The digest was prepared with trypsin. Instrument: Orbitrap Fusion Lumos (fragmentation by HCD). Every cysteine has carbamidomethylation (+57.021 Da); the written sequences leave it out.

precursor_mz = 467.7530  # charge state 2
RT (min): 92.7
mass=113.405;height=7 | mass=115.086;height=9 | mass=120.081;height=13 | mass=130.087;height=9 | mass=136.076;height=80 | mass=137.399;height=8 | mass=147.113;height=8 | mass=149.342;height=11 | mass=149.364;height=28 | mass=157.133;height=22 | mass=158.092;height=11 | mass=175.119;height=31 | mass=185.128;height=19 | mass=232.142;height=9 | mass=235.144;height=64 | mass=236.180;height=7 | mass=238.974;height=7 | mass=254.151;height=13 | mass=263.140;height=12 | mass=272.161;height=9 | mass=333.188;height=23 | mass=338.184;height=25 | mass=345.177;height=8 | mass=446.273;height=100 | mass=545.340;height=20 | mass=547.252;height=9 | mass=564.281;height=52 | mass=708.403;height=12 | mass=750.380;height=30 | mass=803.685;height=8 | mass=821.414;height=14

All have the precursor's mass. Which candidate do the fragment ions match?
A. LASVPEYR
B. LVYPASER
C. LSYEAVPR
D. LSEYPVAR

Answer: A

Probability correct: 0.99
Matched peaks:
175.119: y1 +R
338.184: y2 +Y
564.281: y4 +PE
750.380: y6 +SV
821.414: y7 +A
185.128: b2 +LA
272.161: b3 +S
158.092: y1-NH3
547.252: y4-NH3
254.151: b3-H2O
157.133: a2
136.076: imm(Y)